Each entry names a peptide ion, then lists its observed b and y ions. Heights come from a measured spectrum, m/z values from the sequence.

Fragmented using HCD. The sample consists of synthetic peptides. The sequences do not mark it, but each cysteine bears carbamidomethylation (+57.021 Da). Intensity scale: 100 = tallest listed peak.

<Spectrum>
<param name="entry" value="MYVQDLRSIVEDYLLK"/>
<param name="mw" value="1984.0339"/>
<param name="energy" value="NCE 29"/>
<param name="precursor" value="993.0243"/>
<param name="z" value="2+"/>
<MZ>147.113 260.197 295.111 373.281 394.180 536.344 553.787 603.321 637.265 651.371 674.895 725.356 780.414 806.887 845.972 879.482 1106.566 1205.635 1334.677 1449.704 1612.768 1725.852</MZ>
<height>38 78 29 21 9 51 5 11 6 21 9 100 18 11 10 8 24 32 19 69 23 10</height>
<ann>"y1" "y2" "b2" "y3" "b3" "y4" "b9++" "b10++" "b5" "y5" "y11++" "b12++" "y6" "b13++" "y14++" "y7" "b9" "b10" "b11" "b12" "b13" "b14"</ann>
</Spectrum>

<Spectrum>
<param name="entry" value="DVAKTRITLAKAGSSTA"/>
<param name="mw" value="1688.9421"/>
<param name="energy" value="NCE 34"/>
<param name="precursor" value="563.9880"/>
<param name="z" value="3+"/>
<MZ>191.103 215.103 286.140 336.195 392.737 443.261 499.803 535.322 588.341 599.369 621.320 634.888 638.865 663.399 692.357 702.912 738.431 750.431 805.441 906.489 1069.636</MZ>
<height>20 39 5 6 3 3 2 5 3 8 5 7 21 6 6 37 100 5 4 2 7</height>
<ann>"y2" "b2" "b3" "b6++" "b7++" "b8++" "b9++" "b10++" "y12++" "b11++" "y7" "b12++" "y13++" "b13++" "y8" "y14++" "y15++" "b15++" "y9" "y10" "b10"</ann>
</Spectrum>

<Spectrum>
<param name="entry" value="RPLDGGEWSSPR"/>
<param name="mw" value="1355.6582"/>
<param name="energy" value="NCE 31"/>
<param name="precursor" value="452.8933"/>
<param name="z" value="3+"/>
<MZ>175.119 223.622 254.161 270.150 272.172 298.661 316.661 359.204 363.182 367.245 446.236 456.222 482.272 499.738 539.294 596.315 632.315 725.358 761.358 875.401 911.437</MZ>
<height>11 1 5 2 16 2 4 26 1 7 100 4 19 1 10 39 42 68 2 1 3</height>
<ann>"y1" "y4++" "b2" "b5++" "y2" "b6++" "y5++" "y3" "b7++" "b3" "y4" "b8++" "b4" "b9++" "b5" "b6" "y5" "b7" "y6" "y8" "b8"</ann>
</Spectrum>

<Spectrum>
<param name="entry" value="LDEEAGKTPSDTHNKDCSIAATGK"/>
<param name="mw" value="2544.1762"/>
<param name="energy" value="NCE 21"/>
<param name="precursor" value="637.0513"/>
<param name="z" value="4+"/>
<MZ>204.134 229.118 358.161 376.219 422.706 434.547 447.256 468.230 487.203 506.572 541.925 558.241 560.340 567.934 572.262 580.267 582.788 601.616 622.786 644.314 647.372 651.317 662.622 663.322 687.001 691.315 700.316 701.841 723.995 730.015 743.357 747.674 759.354 773.029 800.364 802.870 811.371 812.384 844.405 851.397 901.921 1143.516</MZ>
<height>2 41 13 4 3 4 14 32 11 4 2 9 4 23 4 58 12 13 10 4 3 13 3 41 63 9 11 11 9 47 4 3 4 100 3 5 66 23 8 17 8 8</height>
<ann>"y2" "b2" "b3" "y4" "b8++" "y12+++" "y5" "y13+++" "b4" "y14+++" "b15+++" "b5" "y6" "y16+++" "b11++" "b16+++" "y11++" "y17+++" "b12++" "y18+++" "y7" "y12++" "b18+++" "y19+++" "y20+++" "b13++" "b19+++" "y13++" "b20+++" "y21+++" "b7" "b21+++" "y14++" "y22+++" "b23+++" "y15++" "y23+++" "b15++" "b8" "y16++" "y17++" "b11"</ann>
</Spectrum>

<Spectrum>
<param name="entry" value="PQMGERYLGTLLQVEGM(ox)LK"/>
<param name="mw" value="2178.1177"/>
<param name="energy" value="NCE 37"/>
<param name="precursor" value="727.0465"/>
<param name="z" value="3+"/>
<MZ>147.113 226.119 260.197 407.232 431.697 464.254 488.239 516.750 567.274 593.296 623.816 692.365 818.958 820.423 933.507 1032.493 1133.541 1246.625 1359.709</MZ>
<height>52 100 31 11 10 44 13 10 34 39 10 49 11 21 20 24 36 36 13</height>
<ann>"y1" "b2" "y2" "y3" "b7++" "y4" "b8++" "b9++" "b10++" "y5" "b11++" "y6" "y14++" "y7" "y8" "b9" "b10" "b11" "b12"</ann>
</Spectrum>